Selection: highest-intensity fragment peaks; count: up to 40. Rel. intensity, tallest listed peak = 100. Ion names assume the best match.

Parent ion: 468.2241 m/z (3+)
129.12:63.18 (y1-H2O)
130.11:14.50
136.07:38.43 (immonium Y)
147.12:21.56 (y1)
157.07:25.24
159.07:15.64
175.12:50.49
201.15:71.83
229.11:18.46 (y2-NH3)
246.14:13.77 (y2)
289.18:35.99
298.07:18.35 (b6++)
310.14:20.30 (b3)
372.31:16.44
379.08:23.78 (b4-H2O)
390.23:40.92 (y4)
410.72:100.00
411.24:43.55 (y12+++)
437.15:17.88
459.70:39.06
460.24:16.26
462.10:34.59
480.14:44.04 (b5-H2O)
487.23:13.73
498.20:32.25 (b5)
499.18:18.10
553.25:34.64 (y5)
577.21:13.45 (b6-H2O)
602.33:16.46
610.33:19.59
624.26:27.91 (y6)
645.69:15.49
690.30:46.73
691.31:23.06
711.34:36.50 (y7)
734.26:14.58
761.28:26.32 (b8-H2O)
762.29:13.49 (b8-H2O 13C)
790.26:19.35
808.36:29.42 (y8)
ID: GDHSTPPSAYGSVK
P(correct): 0.99
Also possible: none in contention
Mods: none
Calculated mass: 1401.6525 Da
Cleavages seen: 10 of 13
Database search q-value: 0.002

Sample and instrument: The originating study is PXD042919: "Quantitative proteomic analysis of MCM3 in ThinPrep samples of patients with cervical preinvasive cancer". Source species: Homo sapiens. Conditions of this sample: material: cervical cytology cells (ThinPrep liquid-based sample); method: Orbitrap Fusion Lumos, DDA. Digestion: trypsin. Fragment m/z values are accurate only to about 0.5.